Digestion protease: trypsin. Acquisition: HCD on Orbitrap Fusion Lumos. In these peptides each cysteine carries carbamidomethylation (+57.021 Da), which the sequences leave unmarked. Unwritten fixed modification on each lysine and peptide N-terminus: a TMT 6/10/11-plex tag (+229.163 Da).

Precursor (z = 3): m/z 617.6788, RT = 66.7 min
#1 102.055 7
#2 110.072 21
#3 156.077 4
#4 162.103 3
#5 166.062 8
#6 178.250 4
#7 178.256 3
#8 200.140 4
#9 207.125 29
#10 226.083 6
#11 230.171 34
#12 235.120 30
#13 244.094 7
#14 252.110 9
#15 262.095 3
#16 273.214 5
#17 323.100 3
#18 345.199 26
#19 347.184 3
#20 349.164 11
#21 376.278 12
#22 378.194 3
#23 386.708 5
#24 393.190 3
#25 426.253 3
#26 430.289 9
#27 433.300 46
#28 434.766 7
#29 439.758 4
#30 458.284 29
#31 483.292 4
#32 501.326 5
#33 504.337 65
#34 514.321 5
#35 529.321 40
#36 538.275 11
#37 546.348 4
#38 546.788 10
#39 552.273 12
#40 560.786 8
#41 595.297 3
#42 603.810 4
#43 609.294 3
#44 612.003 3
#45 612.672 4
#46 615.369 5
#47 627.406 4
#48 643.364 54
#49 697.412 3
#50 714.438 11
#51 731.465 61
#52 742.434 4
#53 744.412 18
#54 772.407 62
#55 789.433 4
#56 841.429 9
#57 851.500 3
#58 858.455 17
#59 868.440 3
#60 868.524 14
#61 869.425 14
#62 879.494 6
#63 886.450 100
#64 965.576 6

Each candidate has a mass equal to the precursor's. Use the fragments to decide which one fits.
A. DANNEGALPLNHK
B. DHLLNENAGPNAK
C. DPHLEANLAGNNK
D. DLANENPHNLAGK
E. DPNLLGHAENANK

Chosen: D (DLANENPHNLAGK).

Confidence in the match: confident
Matched peaks:
ion	m/z
y_1	376.278
y_2	433.300
y_3	504.337
y_5	731.465
y_6	868.524
y_6²⁺	434.766
y_7	965.576
y_7²⁺	483.292
b_1	345.199
b_2	458.284
b_3	529.321
b_4	643.364
b_5	772.407
b_6	886.450
b_8²⁺	560.786
y_5-NH3	714.438
y_6-NH3	851.500
y_6-NH3²⁺	426.253
b_6-H2O	868.440
b_6-NH3	869.425
b_8-NH3²⁺	552.273
b_9-NH3²⁺	609.294
a_2	430.289
a_3	501.326
a_4	615.369
a_5	744.412
a_6	858.455
p-NH3³⁺	612.003
internal PH-CO	207.125
internal NE-H2O	226.083
internal PH	235.120
internal NE	244.094
internal HN	252.110
internal NPH	349.164
immonium E	102.055
immonium H	110.072
tag ion	230.171